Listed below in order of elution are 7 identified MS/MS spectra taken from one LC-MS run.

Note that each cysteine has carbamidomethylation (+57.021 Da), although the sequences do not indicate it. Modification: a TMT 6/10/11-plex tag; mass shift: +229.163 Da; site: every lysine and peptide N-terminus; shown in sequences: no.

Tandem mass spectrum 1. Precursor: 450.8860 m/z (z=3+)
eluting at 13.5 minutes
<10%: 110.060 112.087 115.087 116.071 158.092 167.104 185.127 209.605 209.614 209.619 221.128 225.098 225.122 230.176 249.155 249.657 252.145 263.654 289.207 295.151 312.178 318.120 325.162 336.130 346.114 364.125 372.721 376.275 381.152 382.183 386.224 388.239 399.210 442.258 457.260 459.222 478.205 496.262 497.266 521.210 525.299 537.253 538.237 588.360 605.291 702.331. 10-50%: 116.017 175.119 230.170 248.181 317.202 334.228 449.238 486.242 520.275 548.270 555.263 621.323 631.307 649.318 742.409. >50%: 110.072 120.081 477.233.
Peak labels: y1+ (175.119) | y2+ (312.178) | y3+ (399.210) | y4+ (486.242) | y5+ (555.263) | y6+ (702.331) | b1+ (317.202) | b2+ (477.233) | b3+ (548.270) | b4+ (649.318) | y1-NH3+ (158.092) | y2-NH3+ (295.151) | y3-NH3+ (382.183) | y5-H2O+ (537.253) | y5-NH3+ (538.237) | b2-H2O+ (459.222) | b4-H2O+ (631.307) | a1+ (289.207) | a2+ (449.238) | a3+ (520.275) | a4+ (621.323) | int(SH) (225.098) | int(S[-18.0106]SSH) (381.152) | immonium H (110.072) | immonium R-NH3 (112.087) | immonium F (120.081) | cleaved tag (230.170)
Plausible peptides:
  SCATFS[-18.0106]SSHR: probable
PTMs: dehydration on S6
Molecular formula: C53[13C]4H88N17[15N]O18S
Calculated mass: 1349.6349 Da
Precursor mass error: +0.9 ppm
Bond coverage: 9 of 9

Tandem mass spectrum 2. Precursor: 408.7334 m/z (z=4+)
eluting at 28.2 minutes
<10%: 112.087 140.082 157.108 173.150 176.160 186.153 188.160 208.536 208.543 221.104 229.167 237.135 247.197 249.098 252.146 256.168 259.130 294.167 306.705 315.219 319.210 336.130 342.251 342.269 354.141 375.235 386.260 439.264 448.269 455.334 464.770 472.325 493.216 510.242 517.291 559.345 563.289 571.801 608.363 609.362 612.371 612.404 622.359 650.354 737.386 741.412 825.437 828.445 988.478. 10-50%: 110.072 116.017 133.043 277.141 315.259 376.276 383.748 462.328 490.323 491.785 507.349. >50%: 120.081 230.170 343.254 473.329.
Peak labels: y1+ (376.276) | y2+ (473.329) | y3++ (315.219) | y4++ (383.748) | y4+++ (256.168) | y5++ (448.269) | y6++ (491.785) | y7++ (571.801) | b1+ (343.254) | b2+ (490.323) | b3+ (650.354) | b4+ (737.386) | y3-NH3+ (612.404) | y3-NH3++ (306.705) | y4-NH3++ (375.235) | y5-H2O++ (439.264) | y7-NH3++ (563.289) | a1+ (315.259) | a2+ (462.328) | a3+ (622.359) | int(HR) (294.167) | int(SEH-H2O) (336.130) | int(SEH) (354.141) | int(SEHR) (510.242) | immonium H (110.072) | immonium R-NH3 (112.087) | immonium F (120.081) | immonium C(cam) (133.043) | cleaved tag (230.170)
Plausible peptides:
  LFCSEHRPK: secure
PTMs: only the fixed ones
Molecular formula: C67[13C]8H120N18[15N]2O18S
Calculated mass: 1630.9019 Da
Precursor mass error: +1.6 ppm
Bond coverage: 8 of 8

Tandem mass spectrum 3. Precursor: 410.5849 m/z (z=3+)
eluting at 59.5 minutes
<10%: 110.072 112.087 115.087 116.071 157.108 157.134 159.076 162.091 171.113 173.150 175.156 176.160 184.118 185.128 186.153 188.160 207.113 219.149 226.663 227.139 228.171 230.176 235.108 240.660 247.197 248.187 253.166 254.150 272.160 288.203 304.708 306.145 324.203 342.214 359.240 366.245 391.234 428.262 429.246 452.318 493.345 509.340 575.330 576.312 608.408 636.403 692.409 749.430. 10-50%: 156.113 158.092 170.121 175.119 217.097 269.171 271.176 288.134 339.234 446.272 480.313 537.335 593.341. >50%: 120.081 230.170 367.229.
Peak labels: y1+ (175.119) | y2+ (288.203) | y3+ (359.240) | y4+ (446.272) | y5+ (593.341) | y6+ (692.409) | y7+ (749.430) | b1+ (367.229) | b1++ (184.118) | b2+ (480.313) | b2++ (240.660) | b3+ (537.335) | b3++ (269.171) | b4+ (636.403) | y1-H2O+ (157.108) | y1-NH3+ (158.092) | y2-NH3+ (271.176) | y3-NH3+ (342.214) | y4-H2O+ (428.262) | y4-NH3+ (429.246) | y5-H2O+ (575.330) | y5-NH3+ (576.312) | a1+ (339.234) | a2+ (452.318) | a3+ (509.340) | a4+ (608.408) | int(AL-CO) (157.134) | int(SA) (159.076) | int(LG) (171.113) | int(AL) (185.128) | int(FS-CO) (207.113) | int(FS-H2O) (217.097) | int(FS) (235.108) | int(SAL-H2O) (254.150) | int(SAL) (272.160) | int(FSA-H2O) (288.134) | int(FSA) (306.145) | immonium H (110.072) | immonium R-NH3 (112.087) | immonium F (120.081) | cleaved tag (230.170)
Plausible peptides:
  HLGVFSALR selected as M+1: secure
PTMs: only the fixed ones
Molecular formula: C54[13C]4H94N15[15N]O13
Calculated mass: 1227.7291 Da
Bond coverage: 8 of 8

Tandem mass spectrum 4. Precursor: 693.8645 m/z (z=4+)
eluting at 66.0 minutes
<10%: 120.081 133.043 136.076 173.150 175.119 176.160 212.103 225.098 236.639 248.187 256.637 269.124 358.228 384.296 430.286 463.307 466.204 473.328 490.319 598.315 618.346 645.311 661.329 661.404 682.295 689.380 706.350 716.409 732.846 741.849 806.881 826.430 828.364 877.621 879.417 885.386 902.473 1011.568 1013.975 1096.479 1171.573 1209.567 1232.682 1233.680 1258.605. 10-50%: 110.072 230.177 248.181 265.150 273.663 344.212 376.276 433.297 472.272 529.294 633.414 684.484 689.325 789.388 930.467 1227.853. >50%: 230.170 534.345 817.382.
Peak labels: y1+ (376.276) | y2+ (433.297) | y3+ (534.345) | y4+ (633.414) | b1+ (344.212) | b2+ (472.272) | b3+ (529.294) | b4+ (689.325) | b5+ (817.382) | b6+ (930.467) | b9+ (1171.573) | b10+ (1258.605) | b12++ (741.849) | b14++ (879.417) | b12-H2O++ (732.846) | a4+ (661.329) | a5+ (789.388) | a6+ (902.473) | int(PN) (212.103) | int(SH) (225.098) | int(GPN) (269.124) | int(PGSSH) (466.204) | immonium H (110.072) | immonium F (120.081) | immonium C(cam) (133.043) | cleaved tag (230.170)
Plausible peptides:
  NQGCQLPGSSHSFQGPNLVTGK selected as M+1: secure
PTMs: only the fixed ones
Molecular formula: C113[13C]8H193N33[15N]2O37S
Calculated mass: 2770.4226 Da
Bond coverage: 14 of 21

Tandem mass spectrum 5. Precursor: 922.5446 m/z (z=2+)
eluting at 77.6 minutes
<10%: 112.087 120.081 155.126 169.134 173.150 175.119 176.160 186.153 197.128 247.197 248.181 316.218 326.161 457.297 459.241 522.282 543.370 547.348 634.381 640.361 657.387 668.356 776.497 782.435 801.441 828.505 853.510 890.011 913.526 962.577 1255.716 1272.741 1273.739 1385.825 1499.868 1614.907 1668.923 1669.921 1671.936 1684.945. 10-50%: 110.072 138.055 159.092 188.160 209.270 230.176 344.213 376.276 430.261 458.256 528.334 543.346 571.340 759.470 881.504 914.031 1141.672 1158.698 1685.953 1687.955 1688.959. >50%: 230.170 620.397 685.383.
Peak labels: y1+ (376.276) | y3+ (620.397) | y4+ (776.497) | y5+ (962.577) | y7+ (1158.698) | y8+ (1272.741) | y9+ (1385.825) | y10+ (1499.868) | b1+ (344.213) | b2+ (458.256) | b3+ (571.340) | b4+ (685.383) | b5+ (782.435) | b6+ (881.504) | y4-NH3+ (759.470) | y7-NH3+ (1141.672) | y8-NH3+ (1255.716) | b4-NH3+ (668.356) | a1+ (316.218) | a2+ (430.261) | a3+ (543.346) | a4+ (657.387) | a6+ (853.510) | parent-NH3++ (913.526) | int(PV-CO) (169.134) | int(PV) (197.128) | immonium R-NH3 (112.087) | immonium F (120.081) | immonium W (159.092) | cleaved tag (230.170) | parent-NH3++ isotope (914.031) | y8+ isotope (1273.739)
Plausible peptides:
  NNLNPVWRPFK selected as M+1: secure
PTMs: only the fixed ones
Molecular formula: C81[13C]8H137N21[15N]2O19
Calculated mass: 1842.0670 Da
Bond coverage: 9 of 10

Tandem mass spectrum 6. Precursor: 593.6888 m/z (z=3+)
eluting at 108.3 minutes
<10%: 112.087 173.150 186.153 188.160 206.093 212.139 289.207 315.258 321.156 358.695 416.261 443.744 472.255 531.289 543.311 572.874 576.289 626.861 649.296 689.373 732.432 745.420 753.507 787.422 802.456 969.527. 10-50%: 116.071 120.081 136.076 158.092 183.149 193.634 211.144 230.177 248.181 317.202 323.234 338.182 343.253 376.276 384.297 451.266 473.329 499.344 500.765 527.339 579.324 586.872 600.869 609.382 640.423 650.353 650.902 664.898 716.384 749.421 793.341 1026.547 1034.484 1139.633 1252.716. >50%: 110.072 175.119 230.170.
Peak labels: y1+ (175.119) | y2+ (338.182) | y3+ (451.266) | y4+ (579.324) | y5+ (716.384) | y5++ (358.695) | y6+ (787.422) | y8+ (969.527) | y9+ (1026.547) | y10+ (1139.633) | y11+ (1252.716) | y11++ (626.861) | b1+ (317.202) | b3+ (527.339) | b4+ (640.423) | b5+ (753.507) | b10++ (600.869) | b11++ (664.898) | y1-NH3+ (158.092) | y2-NH3+ (321.156) | a1+ (289.207) | a3+ (499.344) | int(PI-CO) (183.149) | int(PI) (211.144) | immonium H (110.072) | immonium R-NH3 (112.087) | immonium Y (136.076) | cleaved tag (230.170)
Plausible peptides:
  SPILLGS[-18.0106]LAHQIYR: probable
PTMs: dehydration on S7
Molecular formula: C80[13C]4H136N21[15N]O20
Calculated mass: 1778.0406 Da
Precursor mass error: +2.2 ppm
Bond coverage: 11 of 13

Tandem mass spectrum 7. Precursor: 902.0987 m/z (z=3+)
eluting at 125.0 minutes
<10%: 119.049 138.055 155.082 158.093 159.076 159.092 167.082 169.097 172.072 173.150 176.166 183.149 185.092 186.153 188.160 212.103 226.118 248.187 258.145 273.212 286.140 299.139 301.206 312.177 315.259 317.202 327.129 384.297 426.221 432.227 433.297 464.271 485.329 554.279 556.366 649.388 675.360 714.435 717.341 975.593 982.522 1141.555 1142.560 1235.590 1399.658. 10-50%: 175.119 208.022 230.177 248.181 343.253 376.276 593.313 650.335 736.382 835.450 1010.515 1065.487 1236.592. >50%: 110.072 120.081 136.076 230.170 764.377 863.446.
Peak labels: y1+ (175.119) | y2+ (312.177) | y3+ (426.221) | y4+ (554.279) | y5+ (717.341) | y8+ (1065.487) | y10+ (1235.590) | b1+ (317.202) | b2+ (464.271) | b3+ (593.313) | b4+ (650.335) | b5+ (764.377) | b6+ (863.446) | b7+ (1010.515) | b8+ (1141.555) | y1-NH3+ (158.093) | a5+ (736.382) | a6+ (835.450) | a7+ (982.522) | int(GN) (172.072) | int(GLS) (258.145) | immonium H (110.072) | immonium F (120.081) | immonium Y (136.076) | cleaved tag (230.170) | b8+ isotope (1142.560) | y10+ isotope (1236.592)
Plausible peptides:
  SFEGNVFMYYGLSNFYQNHR selected as M+2: secure
PTMs: only the fixed ones
Molecular formula: C122[13C]4H173N30[15N]O34S
Calculated mass: 2701.2586 Da
Bond coverage: 15 of 19

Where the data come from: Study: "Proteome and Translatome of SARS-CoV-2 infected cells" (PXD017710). The biological source of the sample is Homo sapiens. Methanol/chloroform precipitation, urea lysis, LysC/trypsin digestion, C18 SepPak desalting, TMT labelling, pooling, high-pH reversed-phase fractionation (8 fractions); Q Exactive HF. Recorded for this sample: run type: fraction series; material: cells; fraction: 8. Digestion protease: trypsin. The instrument was Q Exactive HF, and the fragmentation method was HCD.